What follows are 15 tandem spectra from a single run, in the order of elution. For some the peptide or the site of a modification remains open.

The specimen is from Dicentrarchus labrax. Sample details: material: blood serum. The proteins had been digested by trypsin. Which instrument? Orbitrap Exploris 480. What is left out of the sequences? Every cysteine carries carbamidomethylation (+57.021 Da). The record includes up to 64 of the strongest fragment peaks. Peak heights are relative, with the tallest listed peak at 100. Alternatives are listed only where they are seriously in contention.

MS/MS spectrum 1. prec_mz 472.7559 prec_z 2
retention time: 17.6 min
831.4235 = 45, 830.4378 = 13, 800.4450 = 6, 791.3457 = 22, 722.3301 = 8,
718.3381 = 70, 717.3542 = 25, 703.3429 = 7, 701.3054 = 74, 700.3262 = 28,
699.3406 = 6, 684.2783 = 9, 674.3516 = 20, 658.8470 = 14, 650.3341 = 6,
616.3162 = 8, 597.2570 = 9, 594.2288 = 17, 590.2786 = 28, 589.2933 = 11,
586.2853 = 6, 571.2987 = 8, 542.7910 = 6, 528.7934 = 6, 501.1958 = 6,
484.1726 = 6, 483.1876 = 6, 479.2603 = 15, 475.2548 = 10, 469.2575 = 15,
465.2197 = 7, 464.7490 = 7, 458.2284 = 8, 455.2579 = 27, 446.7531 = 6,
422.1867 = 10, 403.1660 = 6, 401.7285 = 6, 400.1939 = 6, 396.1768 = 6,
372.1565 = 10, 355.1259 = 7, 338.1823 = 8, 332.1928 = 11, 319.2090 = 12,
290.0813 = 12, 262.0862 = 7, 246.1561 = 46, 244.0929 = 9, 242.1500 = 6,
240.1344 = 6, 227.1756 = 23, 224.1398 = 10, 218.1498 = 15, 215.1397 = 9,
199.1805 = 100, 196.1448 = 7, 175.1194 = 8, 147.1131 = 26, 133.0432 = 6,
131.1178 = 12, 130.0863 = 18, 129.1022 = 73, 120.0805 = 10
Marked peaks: 129.1022 [y(1)-H2O+], 130.0863 [y(1)-NH3+], 147.1131 [y(1)+], 199.1805 [a(2)+], 218.1498 [y(2)+], 227.1756 [b(2)+], 242.1500 [internal LQ], 244.0929 [internal QD], 458.2284 [y(4)-NH3+], 475.2548 [y(4)+], 501.1958 [internal QDQQ[+0.9840]], 590.2786 [y(5)+], 700.3262 [y(6)-H2O+], 701.3054 [y(6)-NH3+], 718.3381 [y(6)+], 831.4235 [y(7)+]
Peptide call: ILQDQQ[+0.9840]AK (confidence 0.80); alternatively ILQDQ[+0.9840]QAK (confidence 0.20)

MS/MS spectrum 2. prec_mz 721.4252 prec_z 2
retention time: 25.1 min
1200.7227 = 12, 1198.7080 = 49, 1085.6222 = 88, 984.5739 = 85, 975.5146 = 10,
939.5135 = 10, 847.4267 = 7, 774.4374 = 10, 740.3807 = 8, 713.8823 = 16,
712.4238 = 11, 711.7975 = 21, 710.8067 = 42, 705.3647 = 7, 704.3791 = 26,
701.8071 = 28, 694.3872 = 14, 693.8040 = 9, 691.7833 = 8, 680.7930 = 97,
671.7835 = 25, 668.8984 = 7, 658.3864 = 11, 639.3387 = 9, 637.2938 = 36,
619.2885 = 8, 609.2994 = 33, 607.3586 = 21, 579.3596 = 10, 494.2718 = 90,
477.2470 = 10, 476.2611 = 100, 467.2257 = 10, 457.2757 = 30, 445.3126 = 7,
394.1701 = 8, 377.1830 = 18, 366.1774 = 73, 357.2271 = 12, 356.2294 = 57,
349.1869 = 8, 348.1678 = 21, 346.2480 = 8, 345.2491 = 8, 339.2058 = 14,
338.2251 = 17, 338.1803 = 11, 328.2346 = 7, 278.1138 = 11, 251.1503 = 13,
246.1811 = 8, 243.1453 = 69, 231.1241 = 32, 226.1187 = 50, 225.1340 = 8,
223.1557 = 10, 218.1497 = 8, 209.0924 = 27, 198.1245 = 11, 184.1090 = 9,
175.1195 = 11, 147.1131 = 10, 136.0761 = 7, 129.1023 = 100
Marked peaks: 129.1023 [y(1)-H2O+], 147.1131 [y(1)+], 218.1497 [y(2)+], 225.1340 [b(2)-H2O+], 226.1187 [b(2)-NH3+], 243.1453 [b(2)+], 328.2346 [a(3)+], 339.2058 [b(3)-NH3+], 346.2480 [y(3)+], 356.2294 [b(3)+], 445.3126 [y(4)+], 457.2757 [b(4)+], 639.3387 [internal PLAEEV], 774.4374 [y(7)+], 984.5739 [y(9)+], 1085.6222 [y(10)+], 1198.7080 [y(11)+]
Peptide call: NKITPLAEEVKAK at M+1 (confidence 0.99)
Molecular formula: C64H113N17O20 | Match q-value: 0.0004

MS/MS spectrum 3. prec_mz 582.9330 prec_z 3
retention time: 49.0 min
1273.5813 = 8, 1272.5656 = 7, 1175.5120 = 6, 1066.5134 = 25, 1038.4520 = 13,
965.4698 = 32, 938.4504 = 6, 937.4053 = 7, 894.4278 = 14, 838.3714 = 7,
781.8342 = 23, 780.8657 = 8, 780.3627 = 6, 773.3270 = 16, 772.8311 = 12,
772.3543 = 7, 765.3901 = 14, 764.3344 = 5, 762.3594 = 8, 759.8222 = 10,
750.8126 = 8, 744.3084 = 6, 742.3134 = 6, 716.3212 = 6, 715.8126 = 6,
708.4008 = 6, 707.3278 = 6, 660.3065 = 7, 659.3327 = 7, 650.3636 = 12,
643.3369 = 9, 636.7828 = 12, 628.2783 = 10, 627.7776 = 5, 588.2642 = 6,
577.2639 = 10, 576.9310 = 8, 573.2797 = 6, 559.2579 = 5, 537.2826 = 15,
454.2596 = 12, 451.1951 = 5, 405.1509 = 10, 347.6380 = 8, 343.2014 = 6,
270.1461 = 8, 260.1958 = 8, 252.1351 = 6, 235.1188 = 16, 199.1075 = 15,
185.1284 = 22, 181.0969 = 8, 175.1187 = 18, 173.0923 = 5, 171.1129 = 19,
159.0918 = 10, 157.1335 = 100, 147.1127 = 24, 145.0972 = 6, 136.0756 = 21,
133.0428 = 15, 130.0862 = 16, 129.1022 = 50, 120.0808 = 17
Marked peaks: 129.1022 [y(1)-H2O+], 130.0862 [y(1)-NH3+], 136.0756 [Y immonium], 147.1127 [y(1)+], 157.1335 [a(2)+], 185.1284 [b(2)+], 260.1958 [y(2)+], 576.9310 [p-H2O+++], 577.2639 [p-NH3+++], 708.4008 [y(5)+], 715.8126 [y(11)-NH3++], 744.3084 [b(12)++], 772.8311 [y(12)-H2O++], 773.3270 [y(12)-NH3++], 781.8342 [y(12)++], 838.3714 [y(13)++]
Peptide call: ALDQLDDTEYRELK with a calcium ion in place of two protons (+37.947 Da) (unlocalised) (confidence 0.40); alternatively none of these (confidence 0.60)

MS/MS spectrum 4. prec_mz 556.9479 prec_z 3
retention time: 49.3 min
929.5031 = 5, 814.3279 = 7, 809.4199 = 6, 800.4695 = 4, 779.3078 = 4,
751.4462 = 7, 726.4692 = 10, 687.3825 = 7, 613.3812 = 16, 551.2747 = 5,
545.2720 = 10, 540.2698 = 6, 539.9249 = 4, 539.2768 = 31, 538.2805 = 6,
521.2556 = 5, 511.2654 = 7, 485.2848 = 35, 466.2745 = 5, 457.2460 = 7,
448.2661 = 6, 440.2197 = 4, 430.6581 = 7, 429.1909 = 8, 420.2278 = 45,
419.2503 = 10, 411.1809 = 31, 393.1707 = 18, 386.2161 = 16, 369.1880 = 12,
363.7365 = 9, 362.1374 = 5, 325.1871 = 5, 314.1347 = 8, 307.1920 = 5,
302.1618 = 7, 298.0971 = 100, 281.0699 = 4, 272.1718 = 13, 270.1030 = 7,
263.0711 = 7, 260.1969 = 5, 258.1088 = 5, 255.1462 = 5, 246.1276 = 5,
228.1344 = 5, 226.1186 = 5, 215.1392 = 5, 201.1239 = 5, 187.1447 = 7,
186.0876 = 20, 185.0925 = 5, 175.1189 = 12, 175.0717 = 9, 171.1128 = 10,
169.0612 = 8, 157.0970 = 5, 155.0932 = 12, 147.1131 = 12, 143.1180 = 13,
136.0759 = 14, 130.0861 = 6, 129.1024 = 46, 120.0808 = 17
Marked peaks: 136.0759 [Y immonium], 169.0612 [b(2)-NH3+], 175.1189 [y(1)+], 186.0876 [b(2)+], 255.1462 [y(2)-NH3+], 272.1718 [y(2)+], 307.1920 [y(5)++], 363.7365 [y(6)++], 369.1880 [y(3)-NH3+], 386.2161 [y(3)+], 419.2503 [y(7)-H2O++], 485.2848 [y(4)+], 538.2805 [y(9)-H2O++], 551.2747 [p-NH3+++], 613.3812 [y(5)+], 726.4692 [y(6)+], 814.3279 [b(7)+]
Peptide call: GQNIYDVELKVNPR and an aluminium ion in place of three protons (+23.958 Da), position not fixed by the fragments (confidence 0.90)

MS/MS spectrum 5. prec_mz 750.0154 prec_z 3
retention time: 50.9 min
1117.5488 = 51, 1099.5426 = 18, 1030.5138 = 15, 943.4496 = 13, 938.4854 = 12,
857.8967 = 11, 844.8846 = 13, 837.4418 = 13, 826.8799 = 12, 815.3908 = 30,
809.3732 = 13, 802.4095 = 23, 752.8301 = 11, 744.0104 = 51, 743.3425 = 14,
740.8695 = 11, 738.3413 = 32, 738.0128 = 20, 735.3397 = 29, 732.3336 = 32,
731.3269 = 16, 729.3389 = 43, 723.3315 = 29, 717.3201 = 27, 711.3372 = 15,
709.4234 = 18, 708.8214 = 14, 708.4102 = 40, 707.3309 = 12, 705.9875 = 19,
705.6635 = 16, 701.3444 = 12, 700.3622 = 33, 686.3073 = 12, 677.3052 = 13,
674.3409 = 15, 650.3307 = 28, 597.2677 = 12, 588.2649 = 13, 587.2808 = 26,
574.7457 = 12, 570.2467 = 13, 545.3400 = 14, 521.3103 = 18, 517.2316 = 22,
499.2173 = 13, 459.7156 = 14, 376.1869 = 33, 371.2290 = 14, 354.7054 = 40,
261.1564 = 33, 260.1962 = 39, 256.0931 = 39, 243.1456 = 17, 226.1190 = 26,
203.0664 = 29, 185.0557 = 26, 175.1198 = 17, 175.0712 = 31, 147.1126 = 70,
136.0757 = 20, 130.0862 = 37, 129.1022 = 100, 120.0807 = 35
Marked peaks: 129.1022 [y(1)-H2O+], 130.0862 [y(1)-NH3+], 136.0757 [Y immonium], 147.1126 [y(1)+], 175.0712 [a(2)+], 185.0557 [b(2)-H2O+], 203.0664 [b(2)+], 243.1456 [internal NK], 256.0931 [b(3)-H2O+], 260.1962 [y(2)+], 354.7054 [y(5)++], 371.2290 [y(3)-H2O+], 499.2173 [b(5)-NH3+], 545.3400 [y(4)+], 570.2467 [b(6)-NH3+], 587.2808 [b(6)+], 700.3622 [b(7)+], 708.4102 [y(5)+], 708.8214 [y(11)-NH3++], 717.3201 [y(11)++], 744.0104 [p-H2O+++], 815.3908 [b(8)+], 837.4418 [y(6)+], 857.8967 [y(14)-H2O++], 938.4854 [y(7)+], 943.4496 [b(9)+]
Peptide call: DSANKALDQLDDTEYRELK + an aluminium ion in place of three protons (+23.958 Da) (site open) (confidence 0.90)

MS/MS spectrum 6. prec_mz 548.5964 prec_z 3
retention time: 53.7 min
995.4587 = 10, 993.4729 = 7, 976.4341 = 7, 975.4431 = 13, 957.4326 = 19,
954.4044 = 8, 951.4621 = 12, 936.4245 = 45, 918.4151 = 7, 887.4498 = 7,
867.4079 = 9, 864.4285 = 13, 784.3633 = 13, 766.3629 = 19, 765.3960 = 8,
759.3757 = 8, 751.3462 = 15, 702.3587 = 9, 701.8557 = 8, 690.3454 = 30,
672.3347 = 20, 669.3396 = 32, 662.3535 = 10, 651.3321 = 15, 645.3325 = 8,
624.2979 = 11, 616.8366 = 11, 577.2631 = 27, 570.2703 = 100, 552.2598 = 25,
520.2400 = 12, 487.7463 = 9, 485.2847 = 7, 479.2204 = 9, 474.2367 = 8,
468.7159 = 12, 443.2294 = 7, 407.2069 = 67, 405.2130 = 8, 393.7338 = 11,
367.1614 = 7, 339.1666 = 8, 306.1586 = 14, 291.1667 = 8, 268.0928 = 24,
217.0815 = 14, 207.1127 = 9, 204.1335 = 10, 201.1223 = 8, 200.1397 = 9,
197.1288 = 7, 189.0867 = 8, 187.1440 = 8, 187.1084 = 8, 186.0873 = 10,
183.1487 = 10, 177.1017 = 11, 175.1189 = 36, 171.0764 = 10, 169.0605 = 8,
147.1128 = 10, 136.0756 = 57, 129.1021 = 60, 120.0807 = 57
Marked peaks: nothing assigned
Peptide call: not identified

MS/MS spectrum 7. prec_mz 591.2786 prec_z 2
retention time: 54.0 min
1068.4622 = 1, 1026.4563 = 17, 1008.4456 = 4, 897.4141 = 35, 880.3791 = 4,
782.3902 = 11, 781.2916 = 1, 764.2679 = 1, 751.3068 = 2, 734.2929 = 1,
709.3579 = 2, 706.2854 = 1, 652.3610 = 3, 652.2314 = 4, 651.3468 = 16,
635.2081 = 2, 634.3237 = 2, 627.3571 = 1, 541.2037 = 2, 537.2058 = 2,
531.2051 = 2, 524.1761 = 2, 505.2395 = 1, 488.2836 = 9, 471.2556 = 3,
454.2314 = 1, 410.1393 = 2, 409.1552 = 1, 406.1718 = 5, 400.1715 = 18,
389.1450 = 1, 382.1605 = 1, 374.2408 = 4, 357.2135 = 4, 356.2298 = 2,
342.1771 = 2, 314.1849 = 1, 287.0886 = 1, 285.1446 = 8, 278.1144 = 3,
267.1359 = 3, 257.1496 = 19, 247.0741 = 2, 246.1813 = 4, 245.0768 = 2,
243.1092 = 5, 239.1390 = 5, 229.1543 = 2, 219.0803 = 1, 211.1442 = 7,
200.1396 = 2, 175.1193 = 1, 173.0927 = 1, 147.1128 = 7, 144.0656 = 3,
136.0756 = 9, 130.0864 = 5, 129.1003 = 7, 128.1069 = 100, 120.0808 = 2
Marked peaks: 128.1069 [a(1)+], 130.0864 [y(1)-NH3+], 136.0756 [Y immonium], 147.1128 [y(1)+], 219.0803 [internal DM-CO], 229.1543 [y(2)-NH3+], 243.1092 [internal NQ], 245.0768 [internal ED], 246.1813 [y(2)+], 247.0741 [internal DM], 257.1496 [a(2)+], 267.1359 [b(2)-H2O+], 278.1144 [internal YN], 285.1446 [b(2)+], 342.1771 [internal NQV], 356.2298 [y(3)-H2O+], 357.2135 [y(3)-NH3+], 374.2408 [y(3)+], 382.1605 [b(3)-H2O+], 400.1715 [b(3)+], 406.1718 [internal YNQ], 409.1552 [internal MYN], 410.1393 [internal DMY], 471.2556 [y(4)-NH3+], 488.2836 [y(4)+], 505.2395 [internal YNQV], 634.3237 [y(5)-NH3+], 651.3468 [y(5)+], 782.3902 [y(6)+], 880.3791 [y(7)-NH3+], 897.4141 [y(7)+], 1008.4456 [y(8)-H2O+], 1026.4563 [y(8)+]
Peptide call: [+42.0106]-LEDMYNQVK (confidence 0.80); alternatively none of these (confidence 0.20)

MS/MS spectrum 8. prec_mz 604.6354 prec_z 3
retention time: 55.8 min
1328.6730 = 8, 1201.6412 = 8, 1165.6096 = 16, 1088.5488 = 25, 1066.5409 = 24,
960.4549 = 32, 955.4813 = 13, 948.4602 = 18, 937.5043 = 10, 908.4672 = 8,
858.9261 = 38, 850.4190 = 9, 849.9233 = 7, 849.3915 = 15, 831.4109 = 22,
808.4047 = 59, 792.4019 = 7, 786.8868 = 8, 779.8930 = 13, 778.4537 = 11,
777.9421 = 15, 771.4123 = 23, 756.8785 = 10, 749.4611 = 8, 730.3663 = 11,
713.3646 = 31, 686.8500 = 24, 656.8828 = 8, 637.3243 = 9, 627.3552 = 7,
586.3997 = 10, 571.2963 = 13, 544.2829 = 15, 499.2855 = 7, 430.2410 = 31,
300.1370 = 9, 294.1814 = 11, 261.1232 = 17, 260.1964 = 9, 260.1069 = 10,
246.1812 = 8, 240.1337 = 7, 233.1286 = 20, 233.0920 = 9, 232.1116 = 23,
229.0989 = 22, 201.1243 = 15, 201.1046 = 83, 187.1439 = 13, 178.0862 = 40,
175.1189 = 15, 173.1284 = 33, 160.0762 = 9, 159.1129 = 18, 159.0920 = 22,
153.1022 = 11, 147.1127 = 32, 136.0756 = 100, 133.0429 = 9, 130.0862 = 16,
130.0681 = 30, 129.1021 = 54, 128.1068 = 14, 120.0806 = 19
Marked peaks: 129.1021 [y(1)-H2O+], 130.0862 [y(1)-NH3+], 136.0756 [Y immonium], 147.1127 [y(1)+], 201.1046 [a(2)+], 229.0989 [b(2)+], 260.1964 [y(2)+], 300.1370 [b(3)+], 499.2855 [y(4)-H2O+], 713.3646 [y(11)++], 756.8785 [y(12)++], 792.4019 [y(13)++], 937.5043 [y(7)+], 1066.5409 [y(8)+], 1165.6096 [y(9)+], 1328.6730 [y(10)+]
Peptide call: [+26.0157]-AMASPYVEEYKEQLK (confidence 0.85); alternatively none of these (confidence 0.15)
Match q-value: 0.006

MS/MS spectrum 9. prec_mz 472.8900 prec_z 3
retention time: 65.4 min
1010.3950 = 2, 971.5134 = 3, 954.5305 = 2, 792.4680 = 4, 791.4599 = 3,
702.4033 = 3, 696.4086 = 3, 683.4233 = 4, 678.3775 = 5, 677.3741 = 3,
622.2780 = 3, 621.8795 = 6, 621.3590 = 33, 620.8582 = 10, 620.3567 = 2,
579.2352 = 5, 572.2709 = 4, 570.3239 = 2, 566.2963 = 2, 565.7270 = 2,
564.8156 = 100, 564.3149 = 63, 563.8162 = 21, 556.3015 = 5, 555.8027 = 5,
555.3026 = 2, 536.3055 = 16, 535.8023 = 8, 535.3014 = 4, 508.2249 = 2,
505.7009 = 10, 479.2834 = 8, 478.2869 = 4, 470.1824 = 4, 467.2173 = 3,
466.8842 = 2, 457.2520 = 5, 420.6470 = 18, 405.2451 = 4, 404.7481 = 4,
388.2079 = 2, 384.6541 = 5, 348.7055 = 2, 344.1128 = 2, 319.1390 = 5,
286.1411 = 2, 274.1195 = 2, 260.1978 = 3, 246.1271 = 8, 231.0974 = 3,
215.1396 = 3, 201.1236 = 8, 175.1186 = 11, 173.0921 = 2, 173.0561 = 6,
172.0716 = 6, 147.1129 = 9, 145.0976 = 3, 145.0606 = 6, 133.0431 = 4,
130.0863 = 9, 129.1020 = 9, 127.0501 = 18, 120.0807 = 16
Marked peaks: nothing assigned
Peptide call: no peptide assigned

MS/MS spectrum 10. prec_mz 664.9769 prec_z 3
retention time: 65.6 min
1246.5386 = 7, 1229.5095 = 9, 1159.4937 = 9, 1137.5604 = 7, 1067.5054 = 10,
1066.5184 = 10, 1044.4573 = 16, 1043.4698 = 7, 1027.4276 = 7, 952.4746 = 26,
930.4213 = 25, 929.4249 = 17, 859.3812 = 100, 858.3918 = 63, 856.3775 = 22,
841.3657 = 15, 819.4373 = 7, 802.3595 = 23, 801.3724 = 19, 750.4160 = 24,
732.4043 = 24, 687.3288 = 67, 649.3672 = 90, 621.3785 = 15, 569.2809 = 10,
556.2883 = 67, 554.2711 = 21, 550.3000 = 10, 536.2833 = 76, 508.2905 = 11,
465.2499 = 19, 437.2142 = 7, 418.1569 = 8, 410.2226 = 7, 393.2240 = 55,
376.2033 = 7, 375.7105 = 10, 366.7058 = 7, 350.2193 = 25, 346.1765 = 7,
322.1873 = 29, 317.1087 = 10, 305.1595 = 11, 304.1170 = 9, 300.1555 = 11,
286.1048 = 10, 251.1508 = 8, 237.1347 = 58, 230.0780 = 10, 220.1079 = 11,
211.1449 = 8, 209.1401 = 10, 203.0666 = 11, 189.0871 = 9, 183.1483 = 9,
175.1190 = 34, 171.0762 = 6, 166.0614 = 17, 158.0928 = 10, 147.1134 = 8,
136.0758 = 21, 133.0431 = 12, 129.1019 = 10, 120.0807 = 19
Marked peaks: nothing assigned
Peptide call: not identified

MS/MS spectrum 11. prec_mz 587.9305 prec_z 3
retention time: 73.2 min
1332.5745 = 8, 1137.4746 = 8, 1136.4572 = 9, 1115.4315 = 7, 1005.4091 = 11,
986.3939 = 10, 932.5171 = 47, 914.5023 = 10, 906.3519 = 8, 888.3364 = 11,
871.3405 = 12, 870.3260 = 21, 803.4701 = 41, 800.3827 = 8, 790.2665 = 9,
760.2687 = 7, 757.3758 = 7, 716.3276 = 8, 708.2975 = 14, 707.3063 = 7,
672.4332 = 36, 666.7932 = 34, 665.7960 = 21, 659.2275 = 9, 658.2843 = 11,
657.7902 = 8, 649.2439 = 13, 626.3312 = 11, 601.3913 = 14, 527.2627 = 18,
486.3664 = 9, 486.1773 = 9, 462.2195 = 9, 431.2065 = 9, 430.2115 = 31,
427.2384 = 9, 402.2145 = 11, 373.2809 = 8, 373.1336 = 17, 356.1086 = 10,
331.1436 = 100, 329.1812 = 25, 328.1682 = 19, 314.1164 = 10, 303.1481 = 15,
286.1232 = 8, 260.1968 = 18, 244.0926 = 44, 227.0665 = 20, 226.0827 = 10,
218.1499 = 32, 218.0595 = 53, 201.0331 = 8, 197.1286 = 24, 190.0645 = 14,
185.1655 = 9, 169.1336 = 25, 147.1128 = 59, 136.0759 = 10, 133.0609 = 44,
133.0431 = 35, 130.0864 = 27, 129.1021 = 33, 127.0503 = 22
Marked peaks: 129.1021 [y(1)-H2O+], 130.0864 [y(1)-NH3+], 133.0431 [a(1)+], 136.0759 [Y immonium], 147.1128 [y(1)+], 169.1336 [internal VP-CO], 190.0645 [a(2)+], 197.1286 [internal VP], 218.0595 [b(2)+], 218.1499 [y(2)+], 303.1481 [a(3)+], 328.1682 [internal PVM], 329.1812 [y(3)-H2O+], 331.1436 [b(3)+], 402.2145 [a(4)+], 427.2384 [internal VPVM], 430.2115 [b(4)+], 462.2195 [y(4)+], 527.2627 [b(5)+], 626.3312 [b(6)+], 657.7902 [y(11)-H2O++], 658.2843 [y(11)-NH3++], 666.7932 [y(11)++], 708.2975 [internal PVMVE[+23.9581]Q], 716.3276 [y(12)++], 757.3758 [b(7)+], 888.3364 [y(7)-H2O+], 906.3519 [y(7)+], 1005.4091 [y(8)+], 1136.4572 [y(9)+], 1332.5745 [y(11)+]
Peptide call: CGLVPVMVEQYDEAK plus an aluminium ion in place of three protons (+23.958 Da), site not determined (confidence 0.90)

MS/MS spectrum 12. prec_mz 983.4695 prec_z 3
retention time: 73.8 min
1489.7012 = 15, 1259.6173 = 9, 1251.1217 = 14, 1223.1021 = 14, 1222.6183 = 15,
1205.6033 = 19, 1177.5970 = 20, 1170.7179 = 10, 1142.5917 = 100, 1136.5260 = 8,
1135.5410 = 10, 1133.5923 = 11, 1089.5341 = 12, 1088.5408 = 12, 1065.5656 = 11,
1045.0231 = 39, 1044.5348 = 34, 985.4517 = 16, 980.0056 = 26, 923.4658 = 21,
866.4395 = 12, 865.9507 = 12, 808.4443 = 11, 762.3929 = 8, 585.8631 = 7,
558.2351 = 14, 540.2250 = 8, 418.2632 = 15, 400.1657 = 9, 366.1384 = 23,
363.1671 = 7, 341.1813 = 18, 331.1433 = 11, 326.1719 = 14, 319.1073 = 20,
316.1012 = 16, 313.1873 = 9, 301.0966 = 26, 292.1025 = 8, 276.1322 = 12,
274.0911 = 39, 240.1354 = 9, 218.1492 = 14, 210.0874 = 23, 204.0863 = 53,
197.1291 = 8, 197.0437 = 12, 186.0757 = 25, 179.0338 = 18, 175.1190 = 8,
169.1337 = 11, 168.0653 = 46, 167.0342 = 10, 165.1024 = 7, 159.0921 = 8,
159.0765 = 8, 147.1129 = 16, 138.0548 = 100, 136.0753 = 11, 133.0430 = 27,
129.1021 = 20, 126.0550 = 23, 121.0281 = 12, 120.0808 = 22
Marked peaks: nothing assigned
Peptide call: unassigned

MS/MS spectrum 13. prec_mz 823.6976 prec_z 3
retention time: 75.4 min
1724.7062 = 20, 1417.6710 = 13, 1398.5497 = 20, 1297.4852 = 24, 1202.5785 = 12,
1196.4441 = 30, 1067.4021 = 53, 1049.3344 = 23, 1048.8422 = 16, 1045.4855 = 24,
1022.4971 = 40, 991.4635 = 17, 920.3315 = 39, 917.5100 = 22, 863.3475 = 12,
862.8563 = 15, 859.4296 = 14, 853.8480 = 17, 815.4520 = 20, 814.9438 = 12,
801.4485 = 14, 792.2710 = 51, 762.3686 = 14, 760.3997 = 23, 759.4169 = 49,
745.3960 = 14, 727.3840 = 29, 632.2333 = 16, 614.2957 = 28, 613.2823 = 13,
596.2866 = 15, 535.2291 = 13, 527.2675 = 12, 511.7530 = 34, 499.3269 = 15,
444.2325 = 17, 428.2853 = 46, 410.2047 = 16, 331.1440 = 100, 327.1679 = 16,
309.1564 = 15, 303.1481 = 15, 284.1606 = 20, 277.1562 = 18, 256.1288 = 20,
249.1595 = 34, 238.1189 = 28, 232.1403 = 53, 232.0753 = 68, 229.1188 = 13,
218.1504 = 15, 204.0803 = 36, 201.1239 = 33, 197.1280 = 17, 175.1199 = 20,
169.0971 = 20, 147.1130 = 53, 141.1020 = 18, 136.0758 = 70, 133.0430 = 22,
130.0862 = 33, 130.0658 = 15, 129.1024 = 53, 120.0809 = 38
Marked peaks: 120.0809 [F immonium], 133.0430 [a(1)+], 141.1020 [internal PA-CO], 169.0971 [internal PA], 175.1199 [y(1)+], 201.1239 [internal SI], 204.0803 [a(2)+], 232.0753 [b(2)+], 232.1403 [y(2)+], 238.1189 [internal PAS-H2O], 256.1288 [internal PAS], 303.1481 [a(3)+], 327.1679 [internal PASA], 331.1440 [b(3)+], 444.2325 [b(4)+], 527.2675 [b(5)-H2O+], 535.2291 [y(5)+], 614.2957 [b(6)-H2O+], 632.2333 [y(6)+], 727.3840 [b(7)-H2O+], 745.3960 [b(7)+], 792.2710 [y(7)+], 853.8480 [y(16)-H2O++], 862.8563 [y(16)++], 920.3315 [y(8)+], 1067.4021 [y(9)+], 1196.4441 [y(10)+], 1297.4852 [y(11)+], 1398.5497 [y(12)+], 1724.7062 [y(16)+]
Peptide call: CAVITSIPASATTEFQCN[-17.0265]GMDGR (confidence 0.75); alternatively none of these (confidence 0.25)

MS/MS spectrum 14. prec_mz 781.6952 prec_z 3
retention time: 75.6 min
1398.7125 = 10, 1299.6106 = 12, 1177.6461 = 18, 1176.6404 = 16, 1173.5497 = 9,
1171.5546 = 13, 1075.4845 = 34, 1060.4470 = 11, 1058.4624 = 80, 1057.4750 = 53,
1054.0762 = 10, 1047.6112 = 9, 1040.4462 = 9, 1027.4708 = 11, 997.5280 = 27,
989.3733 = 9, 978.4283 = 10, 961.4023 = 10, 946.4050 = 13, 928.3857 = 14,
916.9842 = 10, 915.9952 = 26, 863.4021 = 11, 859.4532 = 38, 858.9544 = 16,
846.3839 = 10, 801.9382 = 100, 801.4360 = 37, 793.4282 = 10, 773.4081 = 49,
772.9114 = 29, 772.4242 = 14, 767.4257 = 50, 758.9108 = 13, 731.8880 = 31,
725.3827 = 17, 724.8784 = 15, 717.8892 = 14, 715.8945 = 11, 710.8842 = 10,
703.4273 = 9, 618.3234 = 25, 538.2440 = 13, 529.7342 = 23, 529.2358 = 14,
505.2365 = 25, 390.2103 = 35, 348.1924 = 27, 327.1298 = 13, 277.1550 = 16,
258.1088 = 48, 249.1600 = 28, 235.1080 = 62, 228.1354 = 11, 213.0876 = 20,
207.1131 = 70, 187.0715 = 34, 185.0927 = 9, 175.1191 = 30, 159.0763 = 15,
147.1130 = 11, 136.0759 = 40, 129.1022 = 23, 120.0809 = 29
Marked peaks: nothing assigned
Peptide call: unidentified

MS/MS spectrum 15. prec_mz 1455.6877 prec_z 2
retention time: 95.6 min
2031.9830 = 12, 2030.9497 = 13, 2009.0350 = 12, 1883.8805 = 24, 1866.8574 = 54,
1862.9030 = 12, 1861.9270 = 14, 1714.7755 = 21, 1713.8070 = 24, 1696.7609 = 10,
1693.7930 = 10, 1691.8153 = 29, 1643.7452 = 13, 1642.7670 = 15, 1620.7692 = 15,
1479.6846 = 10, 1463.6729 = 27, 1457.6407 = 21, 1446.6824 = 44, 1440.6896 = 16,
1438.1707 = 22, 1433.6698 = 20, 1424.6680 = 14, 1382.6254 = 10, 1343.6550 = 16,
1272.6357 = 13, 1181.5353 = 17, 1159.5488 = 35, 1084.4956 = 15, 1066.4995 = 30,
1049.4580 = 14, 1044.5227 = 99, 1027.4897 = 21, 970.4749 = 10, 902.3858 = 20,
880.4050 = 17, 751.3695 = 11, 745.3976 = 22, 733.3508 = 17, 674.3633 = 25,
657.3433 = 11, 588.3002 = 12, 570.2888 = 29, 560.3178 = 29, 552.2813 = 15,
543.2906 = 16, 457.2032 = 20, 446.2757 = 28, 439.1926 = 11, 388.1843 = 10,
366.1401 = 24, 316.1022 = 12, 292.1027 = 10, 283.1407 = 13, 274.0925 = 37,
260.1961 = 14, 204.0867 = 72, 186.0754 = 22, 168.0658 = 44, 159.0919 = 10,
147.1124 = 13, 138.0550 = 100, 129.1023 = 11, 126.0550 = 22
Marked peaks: nothing assigned
Peptide call: unknown